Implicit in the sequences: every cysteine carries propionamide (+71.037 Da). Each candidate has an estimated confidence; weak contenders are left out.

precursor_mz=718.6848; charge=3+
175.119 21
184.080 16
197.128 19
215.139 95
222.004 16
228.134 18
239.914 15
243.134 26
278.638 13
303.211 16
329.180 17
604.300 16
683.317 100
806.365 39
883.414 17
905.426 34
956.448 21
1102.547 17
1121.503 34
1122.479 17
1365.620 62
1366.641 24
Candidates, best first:
* EIFTNLAPFSEVSDDGEKR (strong, 90%)
Mods: none | Monoisotopic mass: 2153.0277 Da | Matched intensity: 79% | Bond coverage: 8 of 18 | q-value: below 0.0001
Fragment ions: 175.119 [y1], 303.211 [y2], 604.300 [y5], 806.365 [y7], 905.426 [y8], 1121.503 [y10], 1365.620 [y12], 683.317 [y12²⁺], 956.448 [y17²⁺], 243.134 [b2], 1102.547 [b10-H2O], 215.139 [a2], 228.134 [NL internal], 329.180 [TNL internal]

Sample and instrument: Source species: Bos taurus. Experimental condition: strain: German Holstein; material: kidney cortex and medulla; medium: total mixed ration, 15% crude protein. Proteolysis was carried out with trypsin. The mass spectrometer was Q Exactive HF.